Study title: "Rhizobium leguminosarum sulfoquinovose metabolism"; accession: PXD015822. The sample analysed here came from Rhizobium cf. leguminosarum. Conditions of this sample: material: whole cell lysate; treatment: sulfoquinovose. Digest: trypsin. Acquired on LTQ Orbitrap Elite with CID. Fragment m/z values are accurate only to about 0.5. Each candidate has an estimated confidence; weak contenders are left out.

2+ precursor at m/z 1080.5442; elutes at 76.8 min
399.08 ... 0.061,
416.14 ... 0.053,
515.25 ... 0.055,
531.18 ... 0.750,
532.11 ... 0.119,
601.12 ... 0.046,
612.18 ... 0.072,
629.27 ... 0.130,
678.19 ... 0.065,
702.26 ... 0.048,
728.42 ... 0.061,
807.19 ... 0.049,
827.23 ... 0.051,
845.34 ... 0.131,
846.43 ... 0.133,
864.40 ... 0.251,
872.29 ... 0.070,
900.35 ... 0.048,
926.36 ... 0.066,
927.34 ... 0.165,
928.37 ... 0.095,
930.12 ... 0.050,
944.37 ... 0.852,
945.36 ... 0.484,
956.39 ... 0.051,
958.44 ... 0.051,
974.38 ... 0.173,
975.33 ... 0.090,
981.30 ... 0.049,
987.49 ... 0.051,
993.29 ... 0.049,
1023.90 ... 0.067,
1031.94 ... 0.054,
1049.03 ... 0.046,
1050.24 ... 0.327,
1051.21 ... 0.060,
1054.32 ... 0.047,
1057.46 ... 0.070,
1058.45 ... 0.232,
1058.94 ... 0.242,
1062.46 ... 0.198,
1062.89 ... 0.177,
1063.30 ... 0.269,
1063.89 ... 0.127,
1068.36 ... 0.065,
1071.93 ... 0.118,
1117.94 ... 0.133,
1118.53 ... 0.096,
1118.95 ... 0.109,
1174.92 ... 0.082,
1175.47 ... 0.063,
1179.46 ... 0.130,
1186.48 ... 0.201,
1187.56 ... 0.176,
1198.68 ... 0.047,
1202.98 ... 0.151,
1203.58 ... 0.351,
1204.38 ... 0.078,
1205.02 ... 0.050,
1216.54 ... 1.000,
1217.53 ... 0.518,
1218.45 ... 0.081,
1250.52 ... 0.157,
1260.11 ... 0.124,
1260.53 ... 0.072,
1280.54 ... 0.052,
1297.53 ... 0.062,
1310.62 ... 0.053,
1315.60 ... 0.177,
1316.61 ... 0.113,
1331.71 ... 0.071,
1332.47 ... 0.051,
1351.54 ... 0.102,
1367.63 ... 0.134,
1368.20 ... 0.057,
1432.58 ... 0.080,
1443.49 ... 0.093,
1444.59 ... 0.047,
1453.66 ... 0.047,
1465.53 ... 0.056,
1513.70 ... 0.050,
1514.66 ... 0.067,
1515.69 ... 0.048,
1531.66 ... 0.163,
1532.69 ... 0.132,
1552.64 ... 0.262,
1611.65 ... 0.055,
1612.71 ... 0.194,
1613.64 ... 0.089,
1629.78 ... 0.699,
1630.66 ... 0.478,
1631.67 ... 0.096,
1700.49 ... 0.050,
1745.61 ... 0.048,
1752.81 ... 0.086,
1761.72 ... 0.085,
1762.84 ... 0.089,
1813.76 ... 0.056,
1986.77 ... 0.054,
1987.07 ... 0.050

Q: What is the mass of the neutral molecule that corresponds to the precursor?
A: A neutral mass of 2159.074 Da follows from (m/z − 1.00728) × 2.

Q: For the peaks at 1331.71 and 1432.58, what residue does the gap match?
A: Spacing 100.87 -> threonine (T), residue mass 101.05.

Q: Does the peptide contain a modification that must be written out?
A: Negative.

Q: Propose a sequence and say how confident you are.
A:
#1 RLETEVTDLEEQADALTAR (confidence 99%)

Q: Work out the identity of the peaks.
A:
b3 399.08
y5 531.18
y5+i 532.11
b5-NH3 612.18
b5 629.27
b6 728.42
y8 845.34
b8-H2O 926.36
b8-NH3 927.34
b8-NH3+i 928.37
b8 944.37
b8+i 945.36
y9-H2O 956.39
y9 974.38
y9+i 975.33
b9 1057.46
b10 1186.48
b10+i 1187.56
y11 1216.54
y11+i 1217.53
b11-H2O 1297.53
b11 1315.60
b11+i 1316.61
y12 1331.71
y13 1432.58
b12 1443.49
b12+i 1444.59
y14-H2O 1513.70
y14 1531.66
y14+i 1532.69
b14-H2O 1611.65
b14-NH3 1612.71
b14-NH3+i 1613.64
b14 1629.78
b14+i 1630.66
y16 1761.72
y16+i 1762.84
b16 1813.76
y18-NH3 1986.77

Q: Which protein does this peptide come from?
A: Chaperone protein ClpB (clpB, A0A154ILN6, Rhizobium leguminosarum), residues 444 to 462 (shared; other genes: 1).